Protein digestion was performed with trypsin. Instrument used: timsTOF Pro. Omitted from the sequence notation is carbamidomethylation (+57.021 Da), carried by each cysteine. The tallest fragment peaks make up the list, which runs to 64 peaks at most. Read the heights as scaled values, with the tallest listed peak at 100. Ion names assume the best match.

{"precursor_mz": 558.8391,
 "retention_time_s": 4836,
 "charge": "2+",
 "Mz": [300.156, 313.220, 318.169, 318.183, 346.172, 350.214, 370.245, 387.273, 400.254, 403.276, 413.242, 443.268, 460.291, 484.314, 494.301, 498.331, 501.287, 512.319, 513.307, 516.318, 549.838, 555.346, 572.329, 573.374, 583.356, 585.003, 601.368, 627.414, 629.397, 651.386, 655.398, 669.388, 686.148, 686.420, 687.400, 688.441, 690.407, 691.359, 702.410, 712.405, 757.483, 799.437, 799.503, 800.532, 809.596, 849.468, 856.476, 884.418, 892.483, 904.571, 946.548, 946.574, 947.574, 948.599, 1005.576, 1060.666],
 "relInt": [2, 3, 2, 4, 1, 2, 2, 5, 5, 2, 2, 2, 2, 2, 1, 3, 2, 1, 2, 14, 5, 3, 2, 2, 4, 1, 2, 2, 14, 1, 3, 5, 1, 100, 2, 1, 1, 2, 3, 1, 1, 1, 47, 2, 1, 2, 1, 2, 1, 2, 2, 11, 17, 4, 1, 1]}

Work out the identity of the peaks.
686.420 is y6 | 799.503 is y7 | 516.318 is y4 | 629.397 is y5 | 946.574 is y8 | 387.273 is y3 | 400.254 is y7^2 | 549.838 is precursor-H2O^2 | 669.388 is y6-NH3 | 318.183 is b3 | 583.356 is b6-H2O | 300.156 is int GIE | 370.245 is y3-NH3 | 413.242 is int LGIE | 573.374 is a6 | 601.368 is b6 | 712.405 is b7-H2O

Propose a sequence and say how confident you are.
GLFLGIELVR (confidence 90%)

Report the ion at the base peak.
The ion y6 accounts for m/z 686.420: the last 6 residues (GIELVR), charge 1+.

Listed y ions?
y3, y4, y5, y6, y7 and y8.

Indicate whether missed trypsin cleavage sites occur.
No missed sites.

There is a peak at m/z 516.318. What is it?
m/z: 516.318 | Ion: y4 | Description: the last 4 residues (ELVR), charge 1+